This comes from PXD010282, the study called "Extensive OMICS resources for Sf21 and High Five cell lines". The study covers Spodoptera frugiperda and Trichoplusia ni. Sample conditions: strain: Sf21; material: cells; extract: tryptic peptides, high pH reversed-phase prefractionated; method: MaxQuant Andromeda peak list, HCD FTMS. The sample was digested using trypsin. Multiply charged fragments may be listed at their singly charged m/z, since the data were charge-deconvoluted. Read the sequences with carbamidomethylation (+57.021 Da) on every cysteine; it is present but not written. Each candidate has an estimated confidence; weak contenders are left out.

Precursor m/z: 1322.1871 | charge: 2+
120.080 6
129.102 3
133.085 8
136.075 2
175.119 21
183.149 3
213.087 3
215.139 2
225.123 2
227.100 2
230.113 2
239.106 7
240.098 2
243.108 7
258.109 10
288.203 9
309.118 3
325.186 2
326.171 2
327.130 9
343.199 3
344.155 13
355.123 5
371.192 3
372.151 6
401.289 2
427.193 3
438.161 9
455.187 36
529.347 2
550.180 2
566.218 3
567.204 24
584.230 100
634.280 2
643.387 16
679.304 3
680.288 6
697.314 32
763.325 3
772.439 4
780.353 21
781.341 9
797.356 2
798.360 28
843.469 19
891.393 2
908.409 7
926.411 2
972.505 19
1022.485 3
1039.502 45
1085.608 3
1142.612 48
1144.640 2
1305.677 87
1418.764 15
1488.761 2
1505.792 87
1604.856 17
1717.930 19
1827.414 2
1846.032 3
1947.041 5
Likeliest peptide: [-17.0265]-QTNQELTQLVSIYGLEAENQLLR (possible, 55%); or [-17.0265]-QTNQELTQLVSLYGLEAENQLLR (possible, 45%)
Identified fragments (first sequence): {"175.12": "y1", "288.20": "y2", "401.29": "y3", "529.35": "y4", "643.39": "y5", "772.44": "y6", "843.47": "y7", "972.51": "y8", "1142.61": "y10", "1305.68": "y11", "1418.76": "y12", "1505.79": "y13", "1604.86": "y14", "1717.93": "y15", "1947.04": "y17", "213.09": "b2", "327.13": "b3", "455.19": "b4", "584.23": "b5", "697.31": "b6", "798.36": "b7", "926.41": "b8", "1039.50": "b9", "1488.76": "y13-NH3", "309.12": "b3-H2O", "438.16": "b4-NH3", "566.22": "b5-H2O", "567.20": "b5-NH3", "679.30": "b6-H2O", "680.29": "b6-NH3", "780.35": "b7-H2O", "781.34": "b7-NH3", "908.41": "b8-H2O", "1022.49": "b9-NH3", "427.19": "a4", "215.14": "internal LT", "230.11": "internal TQ", "240.10": "internal QE-H2O", "243.11": "internal NQ", "258.11": "internal QE", "325.19": "internal LTQ-H2O", "343.20": "internal LTQ", "344.16": "internal TNQ", "371.19": "internal QEL", "372.15": "internal NQE", "136.08": "imm. Y"}